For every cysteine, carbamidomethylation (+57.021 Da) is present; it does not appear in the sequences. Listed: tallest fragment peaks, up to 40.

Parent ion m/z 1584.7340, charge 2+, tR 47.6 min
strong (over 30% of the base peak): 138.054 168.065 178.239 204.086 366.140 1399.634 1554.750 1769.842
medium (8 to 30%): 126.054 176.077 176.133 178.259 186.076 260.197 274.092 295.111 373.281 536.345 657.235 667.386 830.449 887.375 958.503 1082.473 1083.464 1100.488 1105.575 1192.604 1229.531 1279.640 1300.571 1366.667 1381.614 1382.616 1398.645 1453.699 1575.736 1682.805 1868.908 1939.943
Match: N[Deamidated]SVDELNNNVEAVSQTSSSSFQYMYLLK, 45%; else NSVDELNN[Deamidated]NVEAVSQTSSSSFQYMYLLK, 35%; else NSVDELN[Deamidated]NNVEAVSQTSSSSFQYMYLLK, 15%
The peaks do not settle the modification site.
Peaks accounted for, assuming the first: 260.197 (y2) | 295.111 (internal YM) | 373.281 (y3) | 536.345 (y4) | 667.386 (y5) | 830.449 (y6) | 887.375 (b8) | 958.503 (y7) | 1082.473 (b10-H2O) | 1083.464 (b10-NH3) | 1100.488 (b10) | 1105.575 (y8) | 1192.604 (y9) | 1229.531 (b11) | 1279.640 (y10) | 1300.571 (b12) | 1366.667 (y11) | 1381.614 (b13-H2O) | 1382.616 (b13-NH3) | 1399.634 (b13) | 1453.699 (y12) | 1554.750 (y13) | 1575.736 (prec-H2O++) | 1682.805 (y14) | 1769.842 (y15) | 1868.908 (y16) | 1939.943 (y17)

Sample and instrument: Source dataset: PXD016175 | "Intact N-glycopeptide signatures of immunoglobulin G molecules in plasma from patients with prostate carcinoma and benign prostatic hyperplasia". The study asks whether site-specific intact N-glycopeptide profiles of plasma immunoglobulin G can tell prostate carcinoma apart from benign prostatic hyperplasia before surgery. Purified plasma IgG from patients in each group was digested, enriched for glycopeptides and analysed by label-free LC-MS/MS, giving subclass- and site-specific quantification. The sample: organism: Homo sapiens; material: blood plasma, purified IgG; clinical group: prostate carcinoma; extract: HILIC N-glycopeptide enrichment. Digestion: trypsin. Which instrument and fragmentation? Orbitrap Fusion Lumos and HCD.